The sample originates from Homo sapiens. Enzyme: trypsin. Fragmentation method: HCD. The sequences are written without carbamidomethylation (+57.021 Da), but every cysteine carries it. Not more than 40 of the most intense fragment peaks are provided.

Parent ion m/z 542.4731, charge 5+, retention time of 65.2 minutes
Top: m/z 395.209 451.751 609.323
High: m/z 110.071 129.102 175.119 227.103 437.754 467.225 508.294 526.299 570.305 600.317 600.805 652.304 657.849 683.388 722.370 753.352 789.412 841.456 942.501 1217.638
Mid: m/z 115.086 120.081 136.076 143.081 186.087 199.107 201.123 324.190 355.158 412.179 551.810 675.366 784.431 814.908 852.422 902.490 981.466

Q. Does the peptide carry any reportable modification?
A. No, none.

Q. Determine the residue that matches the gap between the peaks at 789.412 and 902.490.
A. Delta = 113.078; match: leucine or isoleucine (L/I) (residue mass 113.084).

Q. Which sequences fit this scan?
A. HRQGPVNLLSDPEQGVEVTGQYER
Posterior probability: 0.99

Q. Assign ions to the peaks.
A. {"110.071": "Imm-H", "136.076": "Imm-Y", "175.119": "y1", "186.087": "QG internal", "199.107": "PE-CO internal", "201.123": "LS internal", "227.103": "PE internal", "355.158": "PEQ internal", "395.209": "b7^2", "451.751": "b8^2", "467.225": "y3", "508.294": "b9^2", "551.810": "b10^2", "600.317": "b11-H2O^2", "600.805": "b11-NH3^2", "609.323": "b11^2", "652.304": "y5", "657.849": "b12^2", "675.366": "b6", "722.370": "b13^2", "753.352": "y6", "789.412": "b7", "814.908": "b15^2", "852.422": "y7", "902.490": "b8", "981.466": "y8", "1217.638": "b11"}

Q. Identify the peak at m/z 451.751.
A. That peak, m/z 451.751, is b8^2: the first 8 residues (HRQGPVNL), charge 2+.

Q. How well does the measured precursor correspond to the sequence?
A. theoretical_mz=542.4736; error=-0.8 ppm.